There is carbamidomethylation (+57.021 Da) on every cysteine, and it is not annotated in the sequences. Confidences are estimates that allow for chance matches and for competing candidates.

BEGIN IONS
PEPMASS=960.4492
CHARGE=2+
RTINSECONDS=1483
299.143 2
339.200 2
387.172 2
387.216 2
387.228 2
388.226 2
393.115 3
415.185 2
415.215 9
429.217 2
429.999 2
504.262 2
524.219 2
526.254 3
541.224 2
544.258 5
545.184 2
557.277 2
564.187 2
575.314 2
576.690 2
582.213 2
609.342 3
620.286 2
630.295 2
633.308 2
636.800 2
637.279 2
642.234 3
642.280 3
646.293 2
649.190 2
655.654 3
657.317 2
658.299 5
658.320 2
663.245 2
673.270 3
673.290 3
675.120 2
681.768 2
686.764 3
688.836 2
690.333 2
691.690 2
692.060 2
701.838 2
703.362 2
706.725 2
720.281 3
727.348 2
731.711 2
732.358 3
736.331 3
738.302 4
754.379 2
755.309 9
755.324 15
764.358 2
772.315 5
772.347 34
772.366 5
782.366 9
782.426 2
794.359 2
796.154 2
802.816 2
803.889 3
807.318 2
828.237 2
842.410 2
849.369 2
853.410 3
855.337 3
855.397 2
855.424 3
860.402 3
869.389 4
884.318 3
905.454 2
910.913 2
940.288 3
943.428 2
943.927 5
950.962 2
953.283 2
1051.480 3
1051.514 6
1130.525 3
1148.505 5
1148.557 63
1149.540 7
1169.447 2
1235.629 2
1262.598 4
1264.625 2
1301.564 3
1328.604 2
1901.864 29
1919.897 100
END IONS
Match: VTDVENNPPTAYDETVR
Certainty: almost certain
Mods: none | Formula: C81H126N22O32 | Monoisotopic mass: 1918.8908 Da | Explained intensity: 54% | Organism: Caulobacter vibrioides | Observed mass: 1918.884 Da
Identified fragments: b4 415.22 | y9^2 526.25 | b5 544.26 | b6 658.30 | y12^2 688.84 | b7-NH3 755.32 | y6-H2O 764.36 | b7 772.35 | y6 782.37 | y14-NH3^2 794.36 | y7 853.41 | y15^2 860.40 | b8 869.39 | y16^2 910.91 | y9 1051.51 | y10-H2O 1130.53 | y10 1148.56 | y11 1262.60 | precursor 1919.90

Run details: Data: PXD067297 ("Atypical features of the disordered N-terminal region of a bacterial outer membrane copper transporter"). The material is from Caulobacter vibrioides NA1000. Conditions of this sample: strain: NA1000; medium: PYE. Protease used: trypsin. Acquired on timsTOF Pro.